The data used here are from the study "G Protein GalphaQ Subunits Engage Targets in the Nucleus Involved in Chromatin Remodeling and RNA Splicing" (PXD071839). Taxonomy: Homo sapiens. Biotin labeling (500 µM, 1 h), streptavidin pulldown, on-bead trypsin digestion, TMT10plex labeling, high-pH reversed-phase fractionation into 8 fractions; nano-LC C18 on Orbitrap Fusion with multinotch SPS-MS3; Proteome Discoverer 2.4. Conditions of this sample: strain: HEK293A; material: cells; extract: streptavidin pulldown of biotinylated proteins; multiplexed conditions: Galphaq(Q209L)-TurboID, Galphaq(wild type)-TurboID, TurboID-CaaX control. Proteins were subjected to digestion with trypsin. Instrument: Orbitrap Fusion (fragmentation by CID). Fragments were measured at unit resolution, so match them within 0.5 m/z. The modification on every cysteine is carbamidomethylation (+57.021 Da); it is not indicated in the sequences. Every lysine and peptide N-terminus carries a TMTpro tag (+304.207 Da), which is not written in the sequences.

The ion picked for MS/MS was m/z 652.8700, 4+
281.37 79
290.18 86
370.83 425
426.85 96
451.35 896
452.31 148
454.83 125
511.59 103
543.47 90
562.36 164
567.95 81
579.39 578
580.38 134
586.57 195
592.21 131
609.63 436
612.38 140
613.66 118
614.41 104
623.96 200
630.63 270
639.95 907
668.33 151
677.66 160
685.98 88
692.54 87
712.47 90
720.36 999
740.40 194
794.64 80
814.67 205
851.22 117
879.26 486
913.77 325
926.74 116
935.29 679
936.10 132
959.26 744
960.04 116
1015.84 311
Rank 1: HGLQPALLVHWAECLQK - confident
Mods: only the fixed ones
Calculated mass: 2607.4605 Da
Matched intensity: 81%
Bond coverage: 10 of 16
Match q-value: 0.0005
From protein: E3 SUMO-protein ligase RanBP2 (RANBP2, P49792)
Organism: Homo sapiens
Precursor neutral mass: 2607.451 Da
Order taken from the database: H1-L3, P5-A6, L8-H10, W11-A12
Fragment assignments:
281.37 → y2-H2O^2
290.18 → y2^2
370.83 → b4^2
426.85 → y4^2
451.35 → y1
452.31 → y1 13C
454.83 → b6^2
511.59 → b7^2
543.47 → b12^3
562.36 → y2-NH3
567.95 → b8^2 or y11^3
579.39 → y2
580.38 → y2 13C
586.57 → b13^3
612.38 → b3
623.96 → y13^3
639.95 → b14^3
685.98 → b10^2
692.54 → y3
712.47 → a4
720.36 → b16^3
740.40 → b4
794.64 → y10^2
814.67 → b12^2
851.22 → y11^2
879.26 → b13^2
935.29 → y13^2
959.26 → b14^2
1015.84 → b15^2